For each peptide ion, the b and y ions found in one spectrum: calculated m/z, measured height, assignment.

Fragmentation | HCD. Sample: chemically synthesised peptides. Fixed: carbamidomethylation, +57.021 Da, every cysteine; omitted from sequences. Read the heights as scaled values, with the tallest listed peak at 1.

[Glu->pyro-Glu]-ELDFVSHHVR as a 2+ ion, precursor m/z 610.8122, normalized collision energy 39
- Peak: 175.119 / 0.610 "y1"
- Peak: 225.123 / 0.180 "b2"
- Peak: 274.187 / 0.220 "y2"
- Peak: 318.172 / 0.160 "y5++"
- Peak: 340.150 / 0.300 "b3"
- Peak: 367.706 / 0.090 "y6++"
- Peak: 411.246 / 0.480 "y3"
- Peak: 441.241 / 0.050 "y7++"
- Peak: 487.219 / 0.110 "b4"
- Peak: 498.754 / 0.020 "y8++"
- Peak: 548.305 / 0.310 "y4"
- Peak: 586.287 / 0.020 "b5"
- Peak: 635.337 / 1.000 "y5"
- Peak: 673.319 / 0.020 "b6"
- Peak: 734.406 / 0.350 "y6"
- Peak: 810.378 / 0.020 "b7"
- Peak: 881.474 / 0.100 "y7"
- Peak: 947.437 / 0.020 "b8"
- Peak: 996.501 / 0.050 "y8"

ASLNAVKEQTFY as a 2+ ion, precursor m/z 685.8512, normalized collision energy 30
- Peak: 159.076 / 0.300 "b2"
- Peak: 182.081 / 0.880 "y1"
- Peak: 272.160 / 0.070 "b3"
- Peak: 329.150 / 1.000 "y2"
- Peak: 386.203 / 0.470 "b4"
- Peak: 430.197 / 0.070 "y3"
- Peak: 457.241 / 0.520 "b5"
- Peak: 471.256 / 0.100 "b9++"
- Peak: 521.780 / 0.160 "b10++"
- Peak: 556.309 / 0.370 "b6"
- Peak: 684.404 / 0.050 "b7"
- Peak: 813.446 / 0.150 "b8"
- Peak: 815.393 / 0.640 "y6"
- Peak: 914.462 / 0.530 "y7"
- Peak: 941.505 / 0.370 "b9"
- Peak: 985.499 / 0.340 "y8"
- Peak: 1042.553 / 0.540 "b10"
- Peak: 1099.542 / 0.350 "y9"
- Peak: 1189.621 / 0.070 "b11"

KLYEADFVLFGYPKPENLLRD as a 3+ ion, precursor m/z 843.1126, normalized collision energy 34
- Peak: 134.045 / 0.039 "y1"
- Peak: 242.186 / 0.118 "b2"
- Peak: 290.146 / 0.145 "y2"
- Peak: 403.230 / 0.026 "y3"
- Peak: 405.250 / 0.066 "b3"
- Peak: 428.730 / 0.079 "y7++"
- Peak: 492.777 / 0.066 "y8++"
- Peak: 541.304 / 0.092 "y9++"
- Peak: 622.835 / 0.026 "y10++"
- Peak: 630.357 / 0.118 "y5"
- Peak: 651.346 / 0.079 "y11++"
- Peak: 720.356 / 0.118 "b6"
- Peak: 724.880 / 0.132 "y12++"
- Peak: 759.400 / 0.053 "y6"
- Peak: 781.422 / 0.132 "y13++"
- Peak: 830.956 / 0.053 "y14++"
- Peak: 856.452 / 1.000 "y7"
- Peak: 867.425 / 0.158 "b7"
- Peak: 904.491 / 0.118 "y15++"
- Peak: 962.004 / 0.092 "y16++"
- Peak: 966.493 / 0.171 "b8"
- Peak: 984.547 / 0.079 "y8"
- Peak: 997.523 / 0.105 "y17++"
- Peak: 1062.044 / 0.066 "y18++"
- Peak: 1079.577 / 0.132 "b9"
- Peak: 1081.600 / 0.895 "y9"
- Peak: 1143.576 / 0.184 "y19++"
- Peak: 1244.663 / 0.066 "y10"
- Peak: 1283.667 / 0.053 "b11"
- Peak: 1301.685 / 0.197 "y11"
- Peak: 1448.753 / 0.105 "y12"

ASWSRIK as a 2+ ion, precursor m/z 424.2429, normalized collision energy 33
- Peak: 147.113 / 0.130 "y1"
- Peak: 159.076 / 0.140 "b2"
- Peak: 260.197 / 0.050 "y2"
- Peak: 345.208 / 0.200 "y5++"
- Peak: 388.724 / 0.310 "y6++"
- Peak: 416.298 / 0.070 "y3"
- Peak: 503.330 / 1.000 "y4"
- Peak: 588.289 / 0.090 "b5"
- Peak: 689.409 / 0.760 "y5"
- Peak: 701.373 / 0.020 "b6"
- Peak: 776.441 / 0.320 "y6"

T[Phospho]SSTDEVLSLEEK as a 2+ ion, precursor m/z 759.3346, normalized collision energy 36
- Peak: 147.113 / 0.670 "y1"
- Peak: 276.155 / 0.500 "y2"
- Peak: 405.198 / 0.330 "y3"
- Peak: 518.282 / 0.280 "y4"
- Peak: 605.314 / 0.990 "y5"
- Peak: 718.398 / 1.000 "y6"
- Peak: 817.467 / 0.590 "y7"
- Peak: 946.509 / 0.310 "y8"
- Peak: 1061.536 / 0.430 "y9"
- Peak: 1162.584 / 0.330 "y10"

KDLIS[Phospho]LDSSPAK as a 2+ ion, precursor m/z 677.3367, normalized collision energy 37
- Peak: 147.113 / 1.000 "y1"
- Peak: 218.150 / 0.179 "y2"
- Peak: 244.129 / 0.274 "b2"
- Peak: 315.203 / 0.798 "y3"
- Peak: 357.213 / 0.226 "b3"
- Peak: 402.235 / 0.167 "y4"
- Peak: 470.297 / 0.071 "b4"
- Peak: 489.267 / 0.357 "y5"
- Peak: 604.294 / 0.202 "y6"
- Peak: 717.378 / 0.071 "y7"
- Peak: 1110.544 / 0.060 "y10"

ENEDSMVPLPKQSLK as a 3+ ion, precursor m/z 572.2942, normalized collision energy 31
- Peak: 147.113 / 0.100 "y1"
- Peak: 244.093 / 0.120 "b2"
- Peak: 260.197 / 0.020 "y2"
- Peak: 347.229 / 0.030 "y3"
- Peak: 350.721 / 0.160 "y6++"
- Peak: 373.135 / 0.020 "b3"
- Peak: 407.263 / 0.040 "y7++"
- Peak: 455.790 / 0.980 "y8++"
- Peak: 475.287 / 0.040 "y4"
- Peak: 505.324 / 0.460 "y9++"
- Peak: 570.844 / 0.090 "y10++"
- Peak: 575.194 / 0.010 "b5"
- Peak: 603.382 / 0.040 "y5"
- Peak: 614.360 / 0.230 "y11++"
- Peak: 671.874 / 0.170 "y12++"
- Peak: 700.435 / 0.710 "y6"
- Peak: 706.235 / 0.030 "b6"
- Peak: 736.395 / 0.080 "y13++"
- Peak: 793.416 / 0.020 "y14++"
- Peak: 805.303 / 0.010 "b7"
- Peak: 813.519 / 0.080 "y7"
- Peak: 910.572 / 1.000 "y8"
- Peak: 1009.640 / 0.060 "y9"

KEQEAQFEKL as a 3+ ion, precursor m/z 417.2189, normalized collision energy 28
- Peak: 132.102 / 0.506 "y1"
- Peak: 258.145 / 0.139 "b2"
- Peak: 260.197 / 0.721 "y2"
- Peak: 268.658 / 0.101 "y4++"
- Peak: 293.645 / 0.038 "b5++"
- Peak: 386.203 / 0.329 "b3"
- Peak: 389.239 / 0.316 "y3"
- Peak: 515.246 / 1.000 "b4"
- Peak: 536.308 / 0.747 "y4"
- Peak: 586.283 / 0.430 "b5"
- Peak: 664.366 / 0.190 "y5"
- Peak: 714.342 / 0.076 "b6"

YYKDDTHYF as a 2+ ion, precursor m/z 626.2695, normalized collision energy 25
- Peak: 166.086 / 0.080 "y1"
- Peak: 327.134 / 0.240 "b2"
- Peak: 329.150 / 0.380 "y2"
- Peak: 462.198 / 0.630 "b7++"
- Peak: 463.206 / 0.640 "y7++"
- Peak: 466.208 / 0.120 "y3"
- Peak: 543.730 / 0.610 "b8++"
- Peak: 544.738 / 0.410 "y8++"
- Peak: 567.256 / 0.190 "y4"
- Peak: 570.256 / 0.060 "b4"
- Peak: 682.283 / 0.110 "y5"
- Peak: 685.283 / 0.180 "b5"
- Peak: 786.330 / 0.100 "b6"
- Peak: 797.310 / 0.420 "y6"
- Peak: 923.389 / 0.640 "b7"
- Peak: 925.405 / 1.000 "y7"
- Peak: 1088.468 / 0.170 "y8"

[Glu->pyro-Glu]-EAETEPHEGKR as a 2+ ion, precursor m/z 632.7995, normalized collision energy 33
- Peak: 175.119 / 0.280 "y1"
- Peak: 183.076 / 0.080 "b2"
- Peak: 303.214 / 0.020 "y2"
- Peak: 312.119 / 0.130 "b3"
- Peak: 313.672 / 0.090 "y5++"
- Peak: 360.235 / 0.200 "y3"
- Peak: 362.198 / 0.600 "y6++"
- Peak: 413.167 / 0.170 "b4"
- Peak: 426.720 / 0.030 "y7++"
- Peak: 477.244 / 0.250 "y8++"
- Peak: 489.278 / 0.170 "y4"
- Peak: 541.765 / 0.050 "y9++"
- Peak: 542.209 / 0.020 "b5"
- Peak: 577.283 / 0.010 "y10++"
- Peak: 626.337 / 0.130 "y5"
- Peak: 723.390 / 1.000 "y6"
- Peak: 776.321 / 0.050 "b7"
- Peak: 852.432 / 0.090 "y7"
- Peak: 905.364 / 0.040 "b8"
- Peak: 953.480 / 0.060 "y8"
- Peak: 1090.480 / 0.040 "b10"

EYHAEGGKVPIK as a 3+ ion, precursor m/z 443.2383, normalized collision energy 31
- Peak: 147.113 / 0.940 "y1"
- Peak: 179.128 / 0.090 "y3++"
- Peak: 260.197 / 0.140 "y2"
- Peak: 292.710 / 0.040 "y5++"
- Peak: 321.221 / 0.040 "y6++"
- Peak: 349.732 / 0.210 "y7++"
- Peak: 357.250 / 1.000 "y3"
- Peak: 414.253 / 0.060 "y8++"
- Peak: 430.172 / 0.210 "b3"
- Peak: 436.698 / 0.030 "b8++"
- Peak: 449.771 / 0.270 "y9++"
- Peak: 456.318 / 0.340 "y4"
- Peak: 486.233 / 0.070 "b9++"
- Peak: 501.209 / 0.110 "b4"
- Peak: 518.301 / 0.780 "y10++"
- Peak: 534.759 / 0.120 "b10++"
- Peak: 584.413 / 0.040 "y5"
- Peak: 591.301 / 0.070 "b11++"
- Peak: 599.833 / 0.110 "y11++"
- Peak: 630.252 / 0.080 "b5"
- Peak: 698.456 / 0.180 "y7"
- Peak: 744.295 / 0.110 "b7"
- Peak: 827.499 / 0.100 "y8"
- Peak: 872.390 / 0.110 "b8"
- Peak: 898.536 / 0.120 "y9"
- Peak: 971.458 / 0.050 "b9"